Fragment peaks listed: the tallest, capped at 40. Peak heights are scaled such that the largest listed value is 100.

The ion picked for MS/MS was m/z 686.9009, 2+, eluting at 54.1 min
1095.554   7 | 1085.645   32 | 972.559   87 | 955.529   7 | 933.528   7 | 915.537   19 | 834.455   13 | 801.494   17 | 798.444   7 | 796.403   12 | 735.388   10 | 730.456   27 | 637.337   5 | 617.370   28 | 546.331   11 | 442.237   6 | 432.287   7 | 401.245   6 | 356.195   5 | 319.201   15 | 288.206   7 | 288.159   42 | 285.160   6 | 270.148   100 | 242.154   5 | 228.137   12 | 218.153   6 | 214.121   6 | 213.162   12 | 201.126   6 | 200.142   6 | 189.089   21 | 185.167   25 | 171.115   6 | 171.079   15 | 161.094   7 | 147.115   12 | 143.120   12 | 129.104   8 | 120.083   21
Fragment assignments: 147.115: y1 | 218.153: y2 | 319.201: y3 | 432.287: y4 | 546.331: y5 | 617.370: y6 | 730.456: y7 | 801.494: y8 | 915.537: y9 | 972.559: y10 | 1085.645: y11 | 189.089: b2 | 288.159: b3 | 401.245: b4 | 129.104: y1-18 | 200.142: y2-18 | 201.126: y2-17 | 955.529: y10-17 | 171.079: b2-18 | 270.148: b3-18 | 161.094: a2 | 143.120: internal-IG-28 | 171.115: internal-IG | 185.167: internal-VI-28 | 213.162: internal-VI | 228.137: internal-NI | 285.160: internal-IGN | 356.195: internal-IGNA
Shortlist:
- STVIGNALANITAK 0.99
Calculated mass: 1371.7722 Da; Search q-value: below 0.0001; Residues whose order the peaks leave open: S1-T2

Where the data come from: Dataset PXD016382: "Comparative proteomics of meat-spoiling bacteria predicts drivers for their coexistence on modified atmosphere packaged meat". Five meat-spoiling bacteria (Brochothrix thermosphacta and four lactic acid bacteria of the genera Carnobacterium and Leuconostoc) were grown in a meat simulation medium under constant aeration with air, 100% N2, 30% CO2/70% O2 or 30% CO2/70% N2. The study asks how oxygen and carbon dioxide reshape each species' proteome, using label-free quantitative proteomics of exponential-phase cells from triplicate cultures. Conditions of this sample: material: bacterial cells; medium: meat simulation medium; time: exponential growth phase. The protease used was trypsin. Run on Q Exactive HF-X, fragmented with HCD.